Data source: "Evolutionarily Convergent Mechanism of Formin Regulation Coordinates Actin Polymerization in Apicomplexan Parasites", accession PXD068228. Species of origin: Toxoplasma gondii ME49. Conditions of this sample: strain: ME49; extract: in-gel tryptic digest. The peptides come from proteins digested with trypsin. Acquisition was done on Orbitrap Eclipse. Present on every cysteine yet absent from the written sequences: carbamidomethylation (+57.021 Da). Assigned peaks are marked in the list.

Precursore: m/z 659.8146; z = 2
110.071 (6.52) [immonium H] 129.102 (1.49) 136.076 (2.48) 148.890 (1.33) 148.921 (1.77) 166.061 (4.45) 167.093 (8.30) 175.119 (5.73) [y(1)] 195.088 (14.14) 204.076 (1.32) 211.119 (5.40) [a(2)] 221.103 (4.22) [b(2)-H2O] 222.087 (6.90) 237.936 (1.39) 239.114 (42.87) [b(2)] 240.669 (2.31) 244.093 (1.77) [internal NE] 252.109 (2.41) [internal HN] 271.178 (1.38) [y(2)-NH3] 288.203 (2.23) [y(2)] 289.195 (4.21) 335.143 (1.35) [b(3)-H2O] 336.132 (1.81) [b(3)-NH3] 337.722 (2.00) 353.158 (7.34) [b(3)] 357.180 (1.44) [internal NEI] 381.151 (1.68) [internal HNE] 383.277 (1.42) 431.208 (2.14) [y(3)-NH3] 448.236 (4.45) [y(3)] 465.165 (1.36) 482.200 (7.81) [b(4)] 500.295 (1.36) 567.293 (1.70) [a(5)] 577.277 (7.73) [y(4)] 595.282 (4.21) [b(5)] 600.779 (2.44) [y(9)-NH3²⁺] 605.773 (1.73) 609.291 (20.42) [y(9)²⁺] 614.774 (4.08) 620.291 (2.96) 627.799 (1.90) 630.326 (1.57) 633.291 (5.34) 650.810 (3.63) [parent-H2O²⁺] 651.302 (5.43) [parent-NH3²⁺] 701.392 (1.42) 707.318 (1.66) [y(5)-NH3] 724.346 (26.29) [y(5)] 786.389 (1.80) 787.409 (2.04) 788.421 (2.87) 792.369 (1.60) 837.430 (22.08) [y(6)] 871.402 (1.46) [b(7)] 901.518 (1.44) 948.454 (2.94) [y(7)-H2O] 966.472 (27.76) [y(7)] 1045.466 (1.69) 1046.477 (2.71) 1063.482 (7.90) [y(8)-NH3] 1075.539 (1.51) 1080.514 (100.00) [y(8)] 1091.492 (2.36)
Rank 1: THNEIFECLR (confidence 99%)
Modifications: only the fixed ones | Calculated mass: 1317.6136 Da | Error: +0.8 ppm | Bonds covered: 9 of 9 | Protein: Acyltransferase domain-containing protein (TGME49_240860, A0A125YWP9) | Protein positions: 248-257 | Taxon: Toxoplasma gondii | Precursor neutral mass: 1317.615 Da | Order not shown by the fragments: none